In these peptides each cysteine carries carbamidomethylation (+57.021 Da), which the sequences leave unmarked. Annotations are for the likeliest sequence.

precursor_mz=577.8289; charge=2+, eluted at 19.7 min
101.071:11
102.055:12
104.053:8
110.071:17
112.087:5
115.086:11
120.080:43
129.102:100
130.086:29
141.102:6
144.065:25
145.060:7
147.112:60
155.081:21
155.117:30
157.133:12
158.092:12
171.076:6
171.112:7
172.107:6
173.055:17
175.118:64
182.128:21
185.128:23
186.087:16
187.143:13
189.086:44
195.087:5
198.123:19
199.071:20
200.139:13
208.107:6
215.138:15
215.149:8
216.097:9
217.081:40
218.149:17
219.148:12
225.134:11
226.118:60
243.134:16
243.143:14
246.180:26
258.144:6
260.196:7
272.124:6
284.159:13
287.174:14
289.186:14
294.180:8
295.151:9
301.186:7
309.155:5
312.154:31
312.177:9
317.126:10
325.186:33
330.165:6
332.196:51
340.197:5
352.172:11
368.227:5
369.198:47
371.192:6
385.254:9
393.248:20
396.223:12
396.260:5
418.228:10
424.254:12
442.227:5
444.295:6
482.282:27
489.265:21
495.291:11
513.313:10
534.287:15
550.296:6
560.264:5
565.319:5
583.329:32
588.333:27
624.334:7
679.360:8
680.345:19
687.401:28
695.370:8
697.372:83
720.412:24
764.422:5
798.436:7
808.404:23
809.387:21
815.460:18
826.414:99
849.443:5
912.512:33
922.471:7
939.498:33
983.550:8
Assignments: 147.112 -> y1 | 218.149 -> y2 | 289.186 -> y3 | 418.228 -> y4 | 489.265 -> y5 | 588.333 -> y6 | 687.401 -> y7 | 815.460 -> y8 | 912.512 -> y9 | 983.550 -> y10 | 172.107 -> b1 | 243.143 -> b2 | 340.197 -> b3 | 129.102 -> y1-H2O | 130.086 -> y1-NH3 | 200.139 -> y2-H2O | 798.436 -> y8-NH3 | 225.134 -> b2-H2O | 226.118 -> b2-NH3 | 550.296 -> b5-NH3 | 325.186 -> b6-NH3(2+) | 849.443 -> b8-NH3 | 215.149 -> a2 | 272.124 -> internal AEA | 371.192 -> internal VAEA | 396.223 -> internal APQV | 424.254 -> internal PQVV | 495.291 -> internal PQVVA | 624.334 -> internal PQVVAE | 101.071 -> imm Q | 102.055 -> imm E
Possible peptides:
1. [Carbamyl]-KAPQVVAEAAK (confidence 0.99)
PTMs: carbamylation on the N-terminus
Calculated mass: 1153.6455 Da
Explained intensity: 32%
Protein match: H/ACA ribonucleoprotein complex subunit DKC1 (DKC1, O60832)
Organism: Homo sapiens
Residues the ladder does not order: none

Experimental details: In terms of species, the sample is from Homo sapiens. Sample details: clinical group: histologically normal; time: adult; material: CD4+ T cells; extract: basic reversed-phase peptide fractionation; method: basic reversed-phase fractionation, LTQ Orbitrap Velos; fraction: 23. Fragmentation by HCD.